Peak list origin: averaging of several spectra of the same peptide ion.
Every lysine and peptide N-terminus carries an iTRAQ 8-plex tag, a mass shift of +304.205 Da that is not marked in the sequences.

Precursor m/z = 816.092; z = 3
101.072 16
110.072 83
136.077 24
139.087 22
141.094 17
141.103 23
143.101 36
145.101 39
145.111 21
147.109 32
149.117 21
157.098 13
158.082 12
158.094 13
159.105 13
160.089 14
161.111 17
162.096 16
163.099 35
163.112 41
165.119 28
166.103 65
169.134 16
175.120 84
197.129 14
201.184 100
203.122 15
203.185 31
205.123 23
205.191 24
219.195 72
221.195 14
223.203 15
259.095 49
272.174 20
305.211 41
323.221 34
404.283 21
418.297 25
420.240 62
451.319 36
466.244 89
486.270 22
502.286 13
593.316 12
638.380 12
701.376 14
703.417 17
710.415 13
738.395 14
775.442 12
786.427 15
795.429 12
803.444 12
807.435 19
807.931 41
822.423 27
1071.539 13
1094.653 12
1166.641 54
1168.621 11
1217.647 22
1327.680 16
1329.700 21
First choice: DVFHPVFDVDQQGRPVMR (confidence 0.90)
Monoisotopic mass: 2445.2530 Da | Share of listed intensity explained: 25% | Backbone bonds with an ion: 7 of 17 | Source protein: Glutarate 2-hydroxylase (glaH, P76621) | Species: Escherichia coli
Annotated peaks: {"175.120": "y1", "110.072": "imm(H)", "420.240": "b1", "305.211": "cleaved tag", "822.423": "y14++", "486.270": "y8++", "101.072": "imm(Q)", "203.122": "y3++", "738.395": "b10++", "158.094": "y1-NH3", "502.286": "y4", "593.316": "y10++", "803.444": "b4", "638.380": "a3", "775.442": "a4", "1168.621": "y10-NH3"}

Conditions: Sampled organism(s): Escherichia coli. Fragmentation mode: HCD.